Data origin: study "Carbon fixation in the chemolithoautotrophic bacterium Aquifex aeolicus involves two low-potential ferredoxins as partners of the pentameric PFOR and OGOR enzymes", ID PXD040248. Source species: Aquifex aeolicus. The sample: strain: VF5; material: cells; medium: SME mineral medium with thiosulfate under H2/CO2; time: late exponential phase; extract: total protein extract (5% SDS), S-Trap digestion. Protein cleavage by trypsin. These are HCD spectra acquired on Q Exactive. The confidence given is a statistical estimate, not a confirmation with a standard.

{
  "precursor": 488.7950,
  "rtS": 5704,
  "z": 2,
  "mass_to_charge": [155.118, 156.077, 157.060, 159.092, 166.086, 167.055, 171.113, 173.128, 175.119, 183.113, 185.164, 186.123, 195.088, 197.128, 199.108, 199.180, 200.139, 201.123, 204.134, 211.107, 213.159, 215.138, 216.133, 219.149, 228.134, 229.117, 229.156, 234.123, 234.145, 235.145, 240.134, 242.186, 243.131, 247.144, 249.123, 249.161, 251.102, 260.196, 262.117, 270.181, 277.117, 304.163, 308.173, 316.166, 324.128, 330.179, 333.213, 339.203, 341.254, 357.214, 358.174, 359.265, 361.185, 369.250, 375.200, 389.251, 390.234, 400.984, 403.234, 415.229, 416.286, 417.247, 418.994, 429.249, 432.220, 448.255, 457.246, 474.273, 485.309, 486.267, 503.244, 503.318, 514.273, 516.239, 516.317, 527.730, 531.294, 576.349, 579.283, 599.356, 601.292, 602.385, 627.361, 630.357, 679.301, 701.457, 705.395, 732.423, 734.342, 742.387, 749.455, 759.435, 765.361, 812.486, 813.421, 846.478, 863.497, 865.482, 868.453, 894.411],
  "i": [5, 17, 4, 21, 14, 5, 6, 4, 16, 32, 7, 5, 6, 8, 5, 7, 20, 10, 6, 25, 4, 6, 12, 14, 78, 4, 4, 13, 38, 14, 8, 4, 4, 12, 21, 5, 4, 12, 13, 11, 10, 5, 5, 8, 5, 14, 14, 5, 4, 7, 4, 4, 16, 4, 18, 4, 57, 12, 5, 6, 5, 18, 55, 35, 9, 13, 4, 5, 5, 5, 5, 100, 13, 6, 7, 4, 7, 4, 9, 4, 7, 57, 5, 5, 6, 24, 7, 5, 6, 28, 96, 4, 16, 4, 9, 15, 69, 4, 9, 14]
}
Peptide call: INFVIGVSK, probability 0.99
Mods: none
Precursor error: +0.1 ppm
Intensity explained: 53%
Cleavages seen: 7 of 8
Source protein: Alanine--tRNA ligase (alaS, O67323)
Protein positions: 806-814
Measured neutral mass: 975.575 Da
Peaks accounted for: 171.113 (internal IG), 185.164 (internal VI-CO), 200.139 (a2), 211.107 (b2-NH3), 213.159 (internal VI), 216.133 (y2-H2O), 219.149 (internal FV-CO), 228.134 (b2), 234.123 (internal NF-CO), 234.145 (y2), 247.144 (internal FV), 262.117 (internal NF), 270.181 (internal VIG), 333.213 (y3), 357.214 (internal IGVS), 358.174 (b3-NH3), 361.185 (internal NFV), 369.250 (internal VIGV), 375.200 (b3), 390.234 (y4), 417.247 (internal FVIG), 457.246 (b4-NH3), 474.273 (b4), 485.309 (y5-H2O), 503.318 (y5), 602.385 (y6), 732.423 (y7-NH3), 749.455 (y7), 846.478 (y8-NH3), 863.497 (y8)